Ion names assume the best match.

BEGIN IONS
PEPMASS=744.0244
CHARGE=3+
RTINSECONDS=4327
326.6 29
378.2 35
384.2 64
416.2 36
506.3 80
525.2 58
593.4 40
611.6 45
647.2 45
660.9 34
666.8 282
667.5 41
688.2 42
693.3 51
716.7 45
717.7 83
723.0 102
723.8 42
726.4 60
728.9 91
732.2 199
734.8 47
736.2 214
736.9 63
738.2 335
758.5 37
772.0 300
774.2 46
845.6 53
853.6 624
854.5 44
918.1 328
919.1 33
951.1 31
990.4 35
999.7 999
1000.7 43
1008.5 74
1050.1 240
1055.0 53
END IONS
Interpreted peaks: 416.2 y4, 384.2 y7 2+ +DVH, 506.3 y9 2+ +ML, 736.2 y13 2+, 772.0 y14 2+ +A, 853.6 y15 2+ +Y, 918.1 y16 2+ +E, 999.7 y17 2+ +Y, 1050.1 y18 2+ +T, 525.2 b4, 688.2 b5 +Y, 732.2 b12 2+, 378.2 b3-H2O, 666.8 y17 3+ or b11-H2O 2+, 738.2 parent-H2O 3+
Likeliest peptide: MTYEYASM[Oxidation]LLMLDVHSPGR
Chance of being right: 75%
Lower-ranked matches: MTYEYASMLLM[Oxidation]LDVHSPGR (confidence 15%)
Positional isomers that this scan does not fully resolve.
Protein match: Putative endopeptidase (SAMN02745229_03745, A0A1M6EM26)
Protein positions: 630-648
Organism: Butyrivibrio fibrisolvens

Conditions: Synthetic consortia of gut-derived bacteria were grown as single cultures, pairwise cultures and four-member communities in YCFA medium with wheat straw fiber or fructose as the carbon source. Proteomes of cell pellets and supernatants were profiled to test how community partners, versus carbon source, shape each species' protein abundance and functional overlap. Sample details: medium: YCFA medium. The proteins underwent trypsin digestion. Fragmentation: CID. Fragment m/z values are accurate only to about 0.5.